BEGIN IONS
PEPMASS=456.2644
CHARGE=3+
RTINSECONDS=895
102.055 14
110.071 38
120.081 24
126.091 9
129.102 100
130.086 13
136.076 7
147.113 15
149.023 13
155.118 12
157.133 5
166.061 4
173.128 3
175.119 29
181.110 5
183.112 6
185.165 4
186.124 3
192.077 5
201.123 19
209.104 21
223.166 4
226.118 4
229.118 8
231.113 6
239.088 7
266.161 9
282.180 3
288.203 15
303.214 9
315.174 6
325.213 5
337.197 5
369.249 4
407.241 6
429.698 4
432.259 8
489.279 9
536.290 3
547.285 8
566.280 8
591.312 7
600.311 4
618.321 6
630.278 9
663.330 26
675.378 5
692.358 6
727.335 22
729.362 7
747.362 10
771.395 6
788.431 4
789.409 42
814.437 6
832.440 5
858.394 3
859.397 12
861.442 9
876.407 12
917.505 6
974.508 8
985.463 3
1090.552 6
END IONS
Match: LKAHKPTSSELR
How sure: 99%
Other candidates: n/a
Molecular formula: C59H103N19O18
Calculated monoisotopic mass: 1365.7728 Da
Precursor error: -1.1 ppm
Matched intensity: 25%
Bonds covered: 7 of 11
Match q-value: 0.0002
Order taken from the database: L1-H4, S9-E10
Peak labels:
  102.055 E immonium
  110.071 H immonium
  175.119 y1
  288.203 y2
  337.197 int KAH
  432.259 b8++
  591.312 y5
  692.358 y6
  771.395 y7-H2O
  789.409 y7
  917.505 y8

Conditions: The sample analysed here came from Schistosoma mansoni. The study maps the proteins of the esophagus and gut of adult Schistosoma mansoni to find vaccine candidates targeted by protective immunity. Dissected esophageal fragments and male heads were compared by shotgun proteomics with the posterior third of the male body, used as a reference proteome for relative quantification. The digesting enzyme was trypsin.